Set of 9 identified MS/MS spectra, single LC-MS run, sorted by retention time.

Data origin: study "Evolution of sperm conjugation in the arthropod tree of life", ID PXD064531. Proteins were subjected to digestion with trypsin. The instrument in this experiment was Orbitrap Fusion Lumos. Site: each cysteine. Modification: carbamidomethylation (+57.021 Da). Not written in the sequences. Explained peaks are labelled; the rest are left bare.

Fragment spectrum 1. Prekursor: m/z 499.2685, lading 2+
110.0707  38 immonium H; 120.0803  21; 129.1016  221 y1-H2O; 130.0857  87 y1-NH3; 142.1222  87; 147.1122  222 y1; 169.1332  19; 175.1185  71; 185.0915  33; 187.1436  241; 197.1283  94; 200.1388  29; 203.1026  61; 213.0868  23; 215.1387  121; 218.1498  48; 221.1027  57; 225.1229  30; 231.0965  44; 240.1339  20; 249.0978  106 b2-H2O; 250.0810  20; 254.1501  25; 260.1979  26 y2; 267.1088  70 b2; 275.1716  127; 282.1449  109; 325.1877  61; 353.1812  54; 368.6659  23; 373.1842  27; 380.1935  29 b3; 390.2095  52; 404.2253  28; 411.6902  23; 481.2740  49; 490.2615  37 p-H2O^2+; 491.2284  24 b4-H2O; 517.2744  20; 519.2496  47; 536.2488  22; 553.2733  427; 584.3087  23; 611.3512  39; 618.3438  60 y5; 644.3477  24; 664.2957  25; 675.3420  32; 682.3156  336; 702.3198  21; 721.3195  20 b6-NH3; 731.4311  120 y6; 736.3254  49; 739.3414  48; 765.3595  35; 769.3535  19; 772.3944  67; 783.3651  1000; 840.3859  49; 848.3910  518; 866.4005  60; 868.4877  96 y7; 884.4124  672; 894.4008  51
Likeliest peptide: EHIEQTLK, very likely
Mods: none
Share of listed intensity explained: 18%
Bonds covered: 5 of 7
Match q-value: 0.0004
Residues the ladder does not order: E4-T6

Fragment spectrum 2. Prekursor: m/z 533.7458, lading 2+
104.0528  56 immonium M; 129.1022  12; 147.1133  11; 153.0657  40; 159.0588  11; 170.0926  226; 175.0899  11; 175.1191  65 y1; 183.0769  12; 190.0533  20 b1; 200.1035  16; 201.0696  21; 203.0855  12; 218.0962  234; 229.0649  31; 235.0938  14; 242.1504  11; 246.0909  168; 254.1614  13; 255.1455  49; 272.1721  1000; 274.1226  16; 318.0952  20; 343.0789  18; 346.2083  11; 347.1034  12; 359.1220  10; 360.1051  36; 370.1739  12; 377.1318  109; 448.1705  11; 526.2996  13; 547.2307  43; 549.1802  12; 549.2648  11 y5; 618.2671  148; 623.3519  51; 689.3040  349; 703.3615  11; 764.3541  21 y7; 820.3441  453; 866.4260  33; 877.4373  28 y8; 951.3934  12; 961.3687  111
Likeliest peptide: [+42.0106]-M[+15.9949]LSQSEASR, very likely
Mods: acetylation on the N-terminus and oxidation on M1
Share of listed intensity explained: 6%
Bonds covered: 4 of 8
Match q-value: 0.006
Residues the ladder does not order: S3-Q4, S5-S8
Further peaks fit a co-eluting peptide: NMMAACDPR, charge 2, m/z 533.22; its peaks: b2 246.0909 | y2 272.1721 | b3 377.1318 | b4 448.1705 | y4 547.2307 | y5 618.2671 | y6 689.3040 | y7 820.3441

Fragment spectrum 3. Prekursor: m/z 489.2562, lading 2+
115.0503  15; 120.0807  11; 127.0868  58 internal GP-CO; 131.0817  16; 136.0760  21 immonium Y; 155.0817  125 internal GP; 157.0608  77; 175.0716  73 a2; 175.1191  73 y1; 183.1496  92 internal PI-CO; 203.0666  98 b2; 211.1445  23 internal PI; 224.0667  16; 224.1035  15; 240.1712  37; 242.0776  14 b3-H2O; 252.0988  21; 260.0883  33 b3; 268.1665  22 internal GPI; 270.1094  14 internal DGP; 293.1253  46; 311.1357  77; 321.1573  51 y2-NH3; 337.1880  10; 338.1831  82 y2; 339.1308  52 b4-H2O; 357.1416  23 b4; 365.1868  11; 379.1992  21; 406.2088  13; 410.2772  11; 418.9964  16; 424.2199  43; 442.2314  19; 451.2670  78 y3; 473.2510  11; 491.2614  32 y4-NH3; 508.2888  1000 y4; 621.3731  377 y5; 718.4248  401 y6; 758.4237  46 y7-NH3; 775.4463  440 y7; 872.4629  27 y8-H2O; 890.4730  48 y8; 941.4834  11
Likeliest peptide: SDGPIGLYR, near certain
Mods: none
Share of listed intensity explained: 87%
Bonds covered: 8 of 8
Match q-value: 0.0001
Residues the ladder does not order: none

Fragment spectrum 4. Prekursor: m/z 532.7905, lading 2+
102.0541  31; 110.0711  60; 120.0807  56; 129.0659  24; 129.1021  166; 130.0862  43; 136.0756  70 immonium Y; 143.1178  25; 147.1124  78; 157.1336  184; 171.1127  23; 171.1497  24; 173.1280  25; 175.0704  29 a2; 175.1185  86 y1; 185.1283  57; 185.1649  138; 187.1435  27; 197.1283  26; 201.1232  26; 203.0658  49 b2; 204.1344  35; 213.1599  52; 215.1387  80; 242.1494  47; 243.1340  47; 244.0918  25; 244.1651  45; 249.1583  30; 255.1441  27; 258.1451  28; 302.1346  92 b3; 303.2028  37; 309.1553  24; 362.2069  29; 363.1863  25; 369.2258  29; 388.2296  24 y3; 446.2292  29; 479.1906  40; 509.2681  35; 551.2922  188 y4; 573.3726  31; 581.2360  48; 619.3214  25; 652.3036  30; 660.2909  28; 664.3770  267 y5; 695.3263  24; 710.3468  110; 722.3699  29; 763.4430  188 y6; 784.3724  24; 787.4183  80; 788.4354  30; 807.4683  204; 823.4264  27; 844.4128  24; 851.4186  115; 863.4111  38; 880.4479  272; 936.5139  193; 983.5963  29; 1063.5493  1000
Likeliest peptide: SDVVLYVNR, near certain
Mods: none
Share of listed intensity explained: 20%
Bonds covered: 6 of 8
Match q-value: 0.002
Residues the ladder does not order: S1-D2, V7-N8

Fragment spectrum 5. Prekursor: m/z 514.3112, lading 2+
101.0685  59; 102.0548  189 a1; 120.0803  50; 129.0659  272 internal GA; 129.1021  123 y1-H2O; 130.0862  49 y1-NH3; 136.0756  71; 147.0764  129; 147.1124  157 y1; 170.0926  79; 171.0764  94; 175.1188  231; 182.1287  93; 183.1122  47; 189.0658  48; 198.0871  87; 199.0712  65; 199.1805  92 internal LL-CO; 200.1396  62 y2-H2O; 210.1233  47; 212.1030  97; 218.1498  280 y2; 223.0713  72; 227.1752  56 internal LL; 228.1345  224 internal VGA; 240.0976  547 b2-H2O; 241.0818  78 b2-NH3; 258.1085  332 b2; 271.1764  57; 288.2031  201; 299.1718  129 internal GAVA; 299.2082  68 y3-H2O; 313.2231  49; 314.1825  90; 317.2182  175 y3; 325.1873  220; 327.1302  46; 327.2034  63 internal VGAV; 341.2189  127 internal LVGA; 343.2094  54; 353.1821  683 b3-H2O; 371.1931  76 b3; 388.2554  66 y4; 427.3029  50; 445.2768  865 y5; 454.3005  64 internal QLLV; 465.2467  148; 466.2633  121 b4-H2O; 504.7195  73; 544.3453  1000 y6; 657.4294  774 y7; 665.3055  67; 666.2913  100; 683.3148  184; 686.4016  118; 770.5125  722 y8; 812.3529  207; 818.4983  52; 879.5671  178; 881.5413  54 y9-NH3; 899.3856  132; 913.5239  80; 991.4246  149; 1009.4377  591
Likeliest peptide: EQLLVGAVAK, near certain
Mods: none
Share of listed intensity explained: 64%
Bonds covered: 8 of 9
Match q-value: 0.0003
Residues the ladder does not order: E1-Q2

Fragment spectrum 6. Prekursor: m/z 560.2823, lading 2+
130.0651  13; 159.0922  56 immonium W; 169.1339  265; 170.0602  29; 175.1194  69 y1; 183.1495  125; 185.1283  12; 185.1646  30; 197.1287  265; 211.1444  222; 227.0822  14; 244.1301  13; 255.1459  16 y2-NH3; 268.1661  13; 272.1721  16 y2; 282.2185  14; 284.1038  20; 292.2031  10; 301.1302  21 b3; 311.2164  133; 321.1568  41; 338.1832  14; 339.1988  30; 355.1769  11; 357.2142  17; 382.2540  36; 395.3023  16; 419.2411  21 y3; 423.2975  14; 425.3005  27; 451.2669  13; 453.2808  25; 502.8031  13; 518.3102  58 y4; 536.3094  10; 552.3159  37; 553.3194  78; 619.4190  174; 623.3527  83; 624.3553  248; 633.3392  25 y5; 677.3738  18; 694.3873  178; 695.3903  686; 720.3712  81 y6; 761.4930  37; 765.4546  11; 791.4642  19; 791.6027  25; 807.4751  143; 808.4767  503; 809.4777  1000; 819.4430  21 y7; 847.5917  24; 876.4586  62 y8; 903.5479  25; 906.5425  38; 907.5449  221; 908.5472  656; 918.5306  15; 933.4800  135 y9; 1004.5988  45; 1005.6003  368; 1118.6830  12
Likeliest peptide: WGGVSDVFPR, very likely
Mods: none
Share of listed intensity explained: 9%
Bonds covered: 9 of 9
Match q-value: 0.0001
Residues the ladder does not order: none
Further peaks fit a co-eluting peptide: LPVIAATIYR, charge 2, m/z 558.84; its peaks: b2 211.1444 | y2 338.1832 | b4 423.2975 | y3 451.2669 | y4 552.3159 | y5 623.3527 | y6 694.3873 | y7 807.4751 | y8 906.5425

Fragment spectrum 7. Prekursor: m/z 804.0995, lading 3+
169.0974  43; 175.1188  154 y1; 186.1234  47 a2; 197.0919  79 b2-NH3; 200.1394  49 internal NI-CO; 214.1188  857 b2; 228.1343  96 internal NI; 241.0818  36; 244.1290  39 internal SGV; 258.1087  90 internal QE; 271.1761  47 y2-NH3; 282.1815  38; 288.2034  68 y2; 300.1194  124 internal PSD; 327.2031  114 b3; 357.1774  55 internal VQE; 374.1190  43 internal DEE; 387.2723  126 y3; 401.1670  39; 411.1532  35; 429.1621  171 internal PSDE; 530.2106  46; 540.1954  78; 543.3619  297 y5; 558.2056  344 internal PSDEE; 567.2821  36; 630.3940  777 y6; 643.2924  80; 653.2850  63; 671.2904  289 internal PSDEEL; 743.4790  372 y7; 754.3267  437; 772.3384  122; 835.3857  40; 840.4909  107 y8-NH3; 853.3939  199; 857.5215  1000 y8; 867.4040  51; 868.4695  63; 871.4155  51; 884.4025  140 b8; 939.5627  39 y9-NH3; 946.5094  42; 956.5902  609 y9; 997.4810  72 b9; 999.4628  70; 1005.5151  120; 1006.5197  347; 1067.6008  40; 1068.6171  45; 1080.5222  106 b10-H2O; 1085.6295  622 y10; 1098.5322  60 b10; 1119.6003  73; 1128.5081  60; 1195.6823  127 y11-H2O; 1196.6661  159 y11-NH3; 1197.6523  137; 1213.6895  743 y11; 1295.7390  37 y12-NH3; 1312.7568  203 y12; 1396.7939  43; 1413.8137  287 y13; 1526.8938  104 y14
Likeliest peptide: VNIPSDEELTVQEVNLSGVVLR, near certain
Mods: none
Share of listed intensity explained: 78%
Bonds covered: 15 of 21
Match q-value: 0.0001
Residues the ladder does not order: V1-N2, P4-E8, G18-V19

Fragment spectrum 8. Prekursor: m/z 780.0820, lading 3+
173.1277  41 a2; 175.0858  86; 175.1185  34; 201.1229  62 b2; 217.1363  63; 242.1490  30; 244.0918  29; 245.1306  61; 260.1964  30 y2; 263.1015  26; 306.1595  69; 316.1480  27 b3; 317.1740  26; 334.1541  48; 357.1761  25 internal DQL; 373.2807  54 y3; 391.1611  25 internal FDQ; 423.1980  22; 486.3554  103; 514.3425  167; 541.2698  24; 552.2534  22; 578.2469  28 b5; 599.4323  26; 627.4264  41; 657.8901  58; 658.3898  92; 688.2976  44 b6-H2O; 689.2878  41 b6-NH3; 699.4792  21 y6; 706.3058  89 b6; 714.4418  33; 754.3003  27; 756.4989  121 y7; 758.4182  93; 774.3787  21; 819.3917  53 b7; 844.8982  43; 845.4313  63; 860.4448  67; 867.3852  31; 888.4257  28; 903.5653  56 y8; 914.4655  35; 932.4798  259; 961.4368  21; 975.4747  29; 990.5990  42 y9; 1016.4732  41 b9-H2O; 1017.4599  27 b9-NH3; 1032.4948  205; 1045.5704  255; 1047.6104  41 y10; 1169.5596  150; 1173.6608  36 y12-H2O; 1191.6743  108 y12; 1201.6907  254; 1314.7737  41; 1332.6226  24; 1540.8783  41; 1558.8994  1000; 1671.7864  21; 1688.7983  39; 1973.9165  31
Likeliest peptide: LSDFDQLQSLGSGSFGNVILIK, near certain
Mods: none
Share of listed intensity explained: 21%
Bonds covered: 13 of 21
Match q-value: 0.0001
Residues the ladder does not order: L1-S2, F4-D5, Q8-L10, G11-S12, N17-I19, I21-K22
Further peaks fit a co-eluting peptide: FWEVISDEHGIDPTGTYHGDSDLQLER, charge 4, m/z 779.86; its peaks: y1 175.1185 | b2 334.1541 | y5 658.3898 | y7 860.4448 | y8 975.4747 | y9 1032.4948 | y10 1169.5596 | y11 1332.6226 | y15 1688.7983 | y18 1973.9165

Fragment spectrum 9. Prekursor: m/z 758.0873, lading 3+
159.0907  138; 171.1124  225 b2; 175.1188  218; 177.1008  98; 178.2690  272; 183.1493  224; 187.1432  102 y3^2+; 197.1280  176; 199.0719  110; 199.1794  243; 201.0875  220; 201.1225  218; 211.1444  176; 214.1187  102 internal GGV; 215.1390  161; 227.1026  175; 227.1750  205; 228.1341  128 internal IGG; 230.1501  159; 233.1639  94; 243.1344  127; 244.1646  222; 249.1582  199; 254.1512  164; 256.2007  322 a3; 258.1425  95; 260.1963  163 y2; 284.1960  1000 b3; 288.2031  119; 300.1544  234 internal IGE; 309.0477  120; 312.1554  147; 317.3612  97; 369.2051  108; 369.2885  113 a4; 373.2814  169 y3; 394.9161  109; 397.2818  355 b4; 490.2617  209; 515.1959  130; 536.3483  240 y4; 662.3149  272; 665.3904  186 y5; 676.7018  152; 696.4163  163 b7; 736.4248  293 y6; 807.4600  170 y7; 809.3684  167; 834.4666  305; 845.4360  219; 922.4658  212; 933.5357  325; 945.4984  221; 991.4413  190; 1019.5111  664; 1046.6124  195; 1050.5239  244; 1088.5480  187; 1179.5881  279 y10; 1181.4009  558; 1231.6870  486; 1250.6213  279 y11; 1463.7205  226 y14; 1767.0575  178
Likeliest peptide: GIILIGEIGGVAEENAAEYLLK, near certain
Mods: none
Share of listed intensity explained: 34%
Bonds covered: 13 of 21
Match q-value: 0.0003
Residues the ladder does not order: G1-I2, I5-E7, G9-V11, E13-N15, L21-K22